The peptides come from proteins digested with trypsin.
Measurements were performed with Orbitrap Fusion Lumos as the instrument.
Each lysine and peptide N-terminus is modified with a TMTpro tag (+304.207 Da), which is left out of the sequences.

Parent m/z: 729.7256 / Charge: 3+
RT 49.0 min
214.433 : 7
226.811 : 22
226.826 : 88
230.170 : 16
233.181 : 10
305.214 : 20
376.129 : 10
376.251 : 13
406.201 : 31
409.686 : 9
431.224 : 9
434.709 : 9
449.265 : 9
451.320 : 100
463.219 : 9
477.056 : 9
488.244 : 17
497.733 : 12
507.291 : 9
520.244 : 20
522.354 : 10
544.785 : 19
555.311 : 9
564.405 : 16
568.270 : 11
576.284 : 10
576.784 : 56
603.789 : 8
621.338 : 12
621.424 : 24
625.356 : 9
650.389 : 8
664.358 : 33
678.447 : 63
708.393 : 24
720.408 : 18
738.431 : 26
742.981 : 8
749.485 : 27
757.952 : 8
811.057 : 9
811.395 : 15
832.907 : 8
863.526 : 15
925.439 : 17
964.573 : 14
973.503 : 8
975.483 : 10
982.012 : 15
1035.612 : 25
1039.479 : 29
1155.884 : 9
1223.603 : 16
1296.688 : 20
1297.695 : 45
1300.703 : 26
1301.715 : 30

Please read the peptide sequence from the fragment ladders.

The precursor is at m/z 729.7256, its charge is 3+, and its neutral mass is 2186.155 Da.

y ladder, starting at 19.018 for water plus a proton, read from the C-terminus:
y1 451.320: +432.302 = K(+304.21)
y2 564.405: +113.085 = L/I
y3 621.424: +57.019 = G
y4 678.447: +57.023 = G
y5 749.485: +71.038 = A
y6 863.526: +114.041 = N
y7 964.573: +101.047 = T
y8 1035.612: +71.039 = A
Beyond the last y ion, up to the whole peptide (MH+): 1151.55 = an unassigned stretch

With a proton (1.007) as the starting point, the b ladder from the N-terminus reads:
b2 449.265: +448.258 = maybe G + S, after taking off the terminal +304.21; order not shown
b4 664.358: +215.093 = maybe N + T, or Q + S; order not shown
b5 811.395: +147.037 = M(+15.99)
b ion 925.439: +114.044 = possibly N, or G + G
b ion 1039.479: +114.040 = N
b ion 1223.603: +184.124 = maybe A + L/I; order not shown

Given the precursor mass, the b ion at 1039.479 and the y ion at 1035.612 break bonds that are 113.08 apart: L/I

From these steps alone: {448.258}{215.093}M[Oxidation]{114.044}NLATNAGGLK. Each L may be isoleucine.

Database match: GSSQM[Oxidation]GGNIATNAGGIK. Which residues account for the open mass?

Gap 448.258 -> [TMTpro]-GS (448.261)
Gap 215.093 -> SQ (215.091)
Gap 114.044 -> GG (114.043)
Total: 2186.161 Da calculated, 2186.155 Da from the precursor.

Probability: 0.99
Annotation:
451.320: y1
564.405: y2
621.424: y3
678.447: y4
749.485: y5
863.526: y6
964.573: y7
1035.612: y8
449.265: b2
664.358: b4
811.395: b5
925.439: b7
1039.479: b8
1223.603: b10
975.483: b8-64
708.393: p-64(3+)
376.129: M[Oxidation]GGN internal
305.214: intact tag